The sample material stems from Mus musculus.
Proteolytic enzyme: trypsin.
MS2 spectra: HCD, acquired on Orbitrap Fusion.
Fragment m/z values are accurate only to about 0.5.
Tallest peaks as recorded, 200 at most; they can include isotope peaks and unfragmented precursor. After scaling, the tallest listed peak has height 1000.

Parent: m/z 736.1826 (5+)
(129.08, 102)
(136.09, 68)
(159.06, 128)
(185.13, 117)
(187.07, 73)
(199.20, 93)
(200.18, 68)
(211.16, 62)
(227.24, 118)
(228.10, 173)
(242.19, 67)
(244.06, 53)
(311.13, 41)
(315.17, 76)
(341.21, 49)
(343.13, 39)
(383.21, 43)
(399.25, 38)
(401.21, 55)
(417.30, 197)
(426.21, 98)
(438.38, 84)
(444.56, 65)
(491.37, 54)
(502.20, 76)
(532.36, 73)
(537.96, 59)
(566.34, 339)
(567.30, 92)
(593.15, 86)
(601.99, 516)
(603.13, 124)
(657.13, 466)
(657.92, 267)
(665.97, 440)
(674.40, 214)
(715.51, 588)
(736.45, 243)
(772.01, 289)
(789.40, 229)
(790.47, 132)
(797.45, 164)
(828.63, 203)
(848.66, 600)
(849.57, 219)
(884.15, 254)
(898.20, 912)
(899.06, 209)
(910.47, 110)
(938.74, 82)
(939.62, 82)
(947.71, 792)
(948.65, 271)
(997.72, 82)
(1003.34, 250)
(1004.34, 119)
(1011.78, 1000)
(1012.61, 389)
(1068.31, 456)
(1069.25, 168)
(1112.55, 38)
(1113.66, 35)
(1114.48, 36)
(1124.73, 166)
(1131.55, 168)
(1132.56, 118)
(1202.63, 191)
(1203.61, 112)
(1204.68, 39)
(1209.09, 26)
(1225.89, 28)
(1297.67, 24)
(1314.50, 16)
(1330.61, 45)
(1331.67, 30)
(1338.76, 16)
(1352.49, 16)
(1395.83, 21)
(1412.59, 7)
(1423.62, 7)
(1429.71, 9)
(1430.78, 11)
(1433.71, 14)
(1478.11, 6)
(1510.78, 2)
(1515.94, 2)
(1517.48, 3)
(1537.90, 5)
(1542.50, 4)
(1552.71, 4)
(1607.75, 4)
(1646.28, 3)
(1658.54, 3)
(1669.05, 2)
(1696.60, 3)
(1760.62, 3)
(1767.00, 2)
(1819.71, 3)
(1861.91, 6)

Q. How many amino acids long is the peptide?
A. Its length is 35 residues.

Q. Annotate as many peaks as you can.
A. y3 +NRK 417.30; y4 +D 532.36; y6 +AA 674.40; y7 +D 789.40; y9^2 +DV 502.20; y10^2 +A 537.96; y11 +G 1131.55; y11^2 566.34; y12 +A 1202.63; y12^2 601.99; y13 +Q 1330.61; y13^2 665.97; y14 +V 1429.71; y14^2 715.51; y15^2 +L 772.01; y16^2 +L 828.63; b4 401.21; b7 +PLW 797.45; b8 +L 910.47; b9^2 +A 491.37; b14 1433.71; b16^2 +FD 848.66; b17^2 +V 898.20; b18^2 +V 947.71; b19^2 +Q 1011.78; b20^2 +L 1068.31; b21^2 +L 1124.73; y1-H2O 129.08; y11-NH3 1114.48; b4-H2O 383.21; b18-H2O^2 938.74; imm(W) 159.06; y7+i 790.47; y11+i 1132.56; y12+i 1203.61; y13+i 1331.67

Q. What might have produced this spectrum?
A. KGNTPLWLASNGGHFDVVQLLVQAGADVDAADNRK (prob. 99%)